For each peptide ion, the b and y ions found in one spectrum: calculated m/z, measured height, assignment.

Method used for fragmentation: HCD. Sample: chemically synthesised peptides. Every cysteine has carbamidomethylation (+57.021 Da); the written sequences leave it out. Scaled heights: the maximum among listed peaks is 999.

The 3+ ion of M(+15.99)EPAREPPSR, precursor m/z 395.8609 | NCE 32
1) (175.119, 124) "y1"
2) (228.632, 35) "y4^2"
3) (262.151, 22) "y2"
4) (277.085, 26) "b2"
5) (359.204, 126) "y3"
6) (371.204, 25) "y6^2"
7) (406.722, 119) "y7^2"
8) (455.249, 999) "y8^2"
9) (456.257, 403) "y4"
10) (519.770, 65) "y9^2"
11) (585.299, 41) "y5"

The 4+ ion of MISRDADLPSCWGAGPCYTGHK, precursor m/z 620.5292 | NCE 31
1) (147.113, 154) "y1"
2) (245.132, 48) "b2"
3) (284.172, 25) "y2"
4) (341.193, 55) "y3"
5) (395.182, 93) "b7^2"
6) (431.697, 191) "y7^2"
7) (442.241, 102) "y4"
8) (451.724, 19) "b8^2"
9) (460.208, 241) "y8^2"
10) (495.727, 58) "y9^2"
11) (524.237, 124) "y10^2"
12) (526.559, 184) "y14^3"
13) (543.766, 32) "b10^2"
14) (564.254, 51) "y15^3"
15) (603.292, 67) "b5"
16) (605.304, 131) "y5"
17) (617.277, 122) "y11^2"
18) (626.275, 18) "y17^3"
19) (674.329, 30) "b6"
20) (697.292, 84) "y12^2"
21) (740.808, 104) "y13^2"
22) (745.662, 33) "y20^3"
23) (765.335, 105) "y6"
24) (780.850, 55) "b14^2"
25) (789.335, 999) "y14^2"
26) (789.356, 999) "b7"
27) (845.877, 23) "y15^2"
28) (862.388, 163) "y7"
29) (902.440, 447) "b8"
30) (919.409, 202) "y8"
31) (990.446, 103) "y9"
32) (1047.468, 172) "y10"
33) (1086.525, 30) "b10"
34) (1233.547, 57) "y11"

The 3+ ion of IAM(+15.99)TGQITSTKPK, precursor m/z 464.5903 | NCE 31
1) (147.113, 598) "y1"
2) (185.128, 382) "b2"
3) (244.166, 815) "y2"
4) (331.198, 259) "y6^2"
5) (332.164, 91) "b3"
6) (372.261, 164) "y3"
7) (433.212, 87) "b4"
8) (473.308, 109) "y4"
9) (490.233, 145) "b5"
10) (530.803, 134) "y10^2"
11) (560.340, 829) "y5"
12) (604.321, 297) "y11^2"
13) (618.292, 503) "b6"
14) (639.840, 418) "y12^2"
15) (661.388, 999) "y6"
16) (774.472, 302) "y7"
17) (1060.600, 191) "y10"

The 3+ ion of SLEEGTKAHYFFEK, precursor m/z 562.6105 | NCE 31
1) (147.113, 555) "y1"
2) (201.123, 488) "b2"
3) (276.155, 172) "y2"
4) (423.224, 199) "y3"
5) (535.277, 135) "y8^2"
6) (558.770, 140) "b10^2"
7) (570.292, 225) "y4"
8) (585.801, 76) "y9^2"
9) (614.311, 754) "y10^2"
10) (678.833, 731) "y11^2"
11) (705.838, 64) "b12^2"
12) (733.356, 228) "y5"
13) (743.354, 999) "y12^2"
14) (870.414, 147) "y6"
15) (941.452, 201) "y7"
16) (1069.547, 73) "y8"
17) (1227.616, 92) "y10"

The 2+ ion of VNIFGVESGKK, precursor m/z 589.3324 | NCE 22
1) (147.113, 74) "y1"
2) (214.119, 999) "b2"
3) (275.208, 7) "y2"
4) (327.203, 528) "b3"
5) (332.229, 26) "y3"
6) (419.261, 88) "y4"
7) (426.235, 20) "y8^2"
8) (474.271, 105) "b4"
9) (482.777, 361) "y9^2"
10) (531.293, 63) "b5"
11) (539.798, 377) "y10^2"
12) (548.304, 123) "y5"
13) (630.361, 42) "b6"
14) (647.372, 69) "y6"
15) (704.394, 652) "y7"
16) (759.404, 34) "b7"
17) (846.436, 10) "b8"
18) (851.462, 975) "y8"
19) (964.546, 452) "y9"
20) (1031.552, 39) "b10"
21) (1078.589, 47) "y10"

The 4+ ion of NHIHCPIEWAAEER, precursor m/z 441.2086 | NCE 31
1) (175.119, 466) "y1"
2) (252.109, 166) "b2"
3) (252.624, 43) "y4^2"
4) (304.162, 546) "y2"
5) (331.645, 119) "b5^2"
6) (365.193, 121) "b3"
7) (380.171, 127) "b6^2"
8) (433.204, 690) "y3"
9) (436.713, 336) "b7^2"
10) (501.235, 387) "b8^2"
11) (502.246, 291) "y8^2"
12) (504.241, 999) "y4"
13) (504.242, 999) "y12^3"
14) (575.278, 258) "y5"
15) (594.274, 163) "b9^2"
16) (662.283, 385) "b5"
17) (872.420, 39) "b7"
18) (1001.462, 230) "b8"

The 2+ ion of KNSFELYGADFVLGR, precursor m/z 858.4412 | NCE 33
1) (175.119, 99) "y1"
2) (232.140, 113) "y2"
3) (243.145, 175) "b2"
4) (330.177, 94) "b3"
5) (345.224, 116) "y3"
6) (444.293, 53) "y4"
7) (477.246, 74) "b4"
8) (591.361, 567) "y5"
9) (606.288, 135) "b5"
10) (706.388, 129) "y6"
11) (719.372, 163) "b6"
12) (777.425, 113) "y7"
13) (834.447, 941) "y8"
14) (882.436, 114) "b7"
15) (939.457, 20) "b8"
16) (997.510, 999) "y9"
17) (1110.594, 679) "y10"
18) (1125.521, 75) "b10"
19) (1239.637, 481) "y11"
20) (1272.589, 28) "b11"
21) (1371.658, 23) "b12"
22) (1386.705, 280) "y12"
23) (1473.737, 436) "y13"
24) (1484.742, 25) "b13"
25) (1587.780, 299) "y14"

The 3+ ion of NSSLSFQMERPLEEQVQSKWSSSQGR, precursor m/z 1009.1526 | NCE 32
1) (175.119, 152) "y1"
2) (202.082, 706) "b2"
3) (232.140, 65) "y2"
4) (289.114, 234) "b3"
5) (360.199, 30) "y3"
6) (402.198, 65) "b4"
7) (447.231, 91) "y4"
8) (468.238, 88) "y8^2"
9) (489.230, 58) "b5"
10) (511.754, 95) "y9^2"
11) (534.263, 194) "y5"
12) (575.784, 76) "y10^2"
13) (621.295, 572) "y6"
14) (625.318, 123) "y11^2"
15) (636.299, 38) "b6"
16) (689.347, 64) "y12^2"
17) (753.868, 84) "y13^2"
18) (760.364, 30) "b13^2"
19) (764.357, 43) "b7"
20) (807.374, 999) "y7"
21) (818.390, 49) "y14^2"
22) (824.885, 33) "b14^2"
23) (888.915, 43) "b15^2"
24) (923.458, 82) "y16^2"
25) (935.469, 298) "y8"
26) (938.449, 29) "b16^2"
27) (1001.509, 215) "y17^2"
28) (1022.501, 583) "y9"
29) (1066.030, 116) "y18^2"
30) (1131.550, 324) "y19^2"
31) (1150.560, 484) "y10"
32) (1180.542, 183) "b10"
33) (1195.579, 341) "y20^2"
34) (1203.081, 39) "b20^2"
35) (1246.597, 21) "b21^2"
36) (1249.628, 187) "y11"
37) (1269.114, 413) "y21^2"
38) (1312.630, 915) "y22^2"
39) (1369.172, 203) "y23^2"
40) (1377.687, 59) "y12"
41) (1390.678, 45) "b12"
42) (1456.204, 39) "y25^2"
43) (1506.729, 53) "y13"
44) (1519.721, 58) "b13"
45) (1648.764, 79) "b14"
46) (1776.822, 38) "b15"
47) (1845.909, 34) "y16"
48) (1875.891, 52) "b16"

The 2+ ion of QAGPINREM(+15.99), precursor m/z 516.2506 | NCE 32
1) (166.053, 149) "y1"
2) (200.103, 224) "b2"
3) (257.124, 56) "b3"
4) (295.096, 26) "y2"
5) (388.192, 325) "y6^2"
6) (416.703, 105) "y7^2"
7) (433.728, 55) "b8^2"
8) (451.197, 154) "y3"
9) (565.240, 999) "y4"
10) (678.324, 347) "y5"
11) (775.377, 325) "y6"
12) (832.398, 786) "y7"
13) (866.448, 18) "b8"
14) (903.435, 136) "y8"

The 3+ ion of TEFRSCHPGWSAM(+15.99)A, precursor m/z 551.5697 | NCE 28
1) (231.098, 35) "b2"
2) (237.090, 245) "y2"
3) (459.698, 154) "b7^2"
4) (508.224, 19) "b8^2"
5) (534.267, 58) "b4"
6) (536.735, 95) "b9^2"
7) (629.775, 213) "b10^2"
8) (673.291, 548) "b11^2"
9) (708.809, 999) "b12^2"
10) (735.313, 14) "y7"
11) (781.330, 66) "b6"
12) (782.327, 263) "b13^2"
13) (918.389, 357) "b7"

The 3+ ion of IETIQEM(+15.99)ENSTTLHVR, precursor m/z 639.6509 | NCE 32
1) (175.119, 539) "y1"
2) (243.134, 999) "b2"
3) (274.187, 271) "y2"
4) (313.193, 103) "y5^2"
5) (344.182, 482) "b3"
6) (411.246, 621) "y3"
7) (524.330, 225) "y4"
8) (625.378, 310) "y5"
9) (666.814, 117) "y11^2"
10) (714.367, 85) "b6"
11) (726.426, 331) "y6"
12) (787.386, 216) "y13^2"
13) (813.458, 383) "y7"
14) (837.909, 883) "y14^2"
15) (902.431, 191) "y15^2"
16) (927.501, 281) "y8"
17) (1056.543, 201) "y9"
18) (1203.579, 164) "y10"
19) (1332.621, 167) "y11"

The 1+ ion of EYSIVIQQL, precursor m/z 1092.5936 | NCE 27
1) (132.102, 43) "y1"
2) (260.160, 493) "y2"
3) (293.113, 90) "b2"
4) (380.145, 329) "b3"
5) (388.219, 405) "y3"
6) (493.229, 572) "b4"
7) (501.303, 281) "y4"
8) (592.298, 999) "b5"
9) (600.372, 162) "y5"
10) (705.382, 263) "b6"
11) (833.440, 147) "b7"
12) (961.499, 156) "b8"

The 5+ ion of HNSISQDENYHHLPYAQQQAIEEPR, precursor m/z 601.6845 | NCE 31
1) (175.119, 121) "y1"
2) (226.616, 13) "b4^2"
3) (252.109, 205) "b2"
4) (270.132, 32) "b5^2"
5) (272.172, 735) "y2"
6) (322.174, 57) "y5^2"
7) (339.141, 113) "b3"
8) (401.214, 216) "y3"
9) (452.225, 172) "b4"
10) (525.903, 75) "b13^3"
11) (530.257, 999) "y4"
12) (539.257, 71) "b5"
13) (558.254, 108) "b14^3"
14) (585.299, 15) "y10^2"
15) (612.608, 212) "b15^3"
16) (636.287, 382) "b16^3"
17) (643.341, 948) "y5"
18) (663.279, 81) "b11^2"
19) (667.316, 32) "b6"
20) (678.973, 386) "b17^3"
21) (714.378, 659) "y6"
22) (721.659, 185) "b18^3"
23) (731.808, 314) "b12^2"
24) (764.346, 79) "b19^3"
25) (782.343, 96) "b7"
26) (788.350, 583) "b13^2"
27) (836.877, 46) "b14^2"
28) (842.437, 99) "y7"
29) (918.408, 135) "b15^2"
30) (953.927, 247) "b16^2"
31) (970.495, 23) "y8"
32) (1017.956, 152) "b17^2"
33) (1025.428, 21) "b9"
34) (1081.986, 23) "b18^2"
35) (1188.492, 33) "b10"
36) (1325.551, 49) "b11"
37) (1575.693, 27) "b13"

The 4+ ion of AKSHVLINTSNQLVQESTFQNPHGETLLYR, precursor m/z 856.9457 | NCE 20
1) (175.119, 52) "y1"
2) (523.299, 69) "b5"
3) (583.320, 88) "b11^2"
4) (640.646, 120) "y16^3"
5) (647.349, 346) "b12^2"
6) (664.341, 57) "y11^2"
7) (673.669, 59) "y17^3"
8) (703.891, 652) "b13^2"
9) (737.875, 132) "y12^2"
10) (749.467, 102) "b7"
11) (753.425, 726) "b14^2"
12) (788.399, 184) "y13^2"
13) (817.455, 259) "b15^2"
14) (831.915, 453) "y14^2"
15) (881.976, 296) "b16^2"
16) (896.437, 631) "y15^2"
17) (960.466, 999) "y16^2"
18) (976.016, 87) "b18^2"
19) (1010.000, 769) "y17^2"
20) (1066.542, 298) "y18^2"
21) (1085.574, 122) "y9"
22) (1130.572, 59) "y19^2"
23) (1187.593, 116) "y20^2"
24) (1327.675, 62) "y11"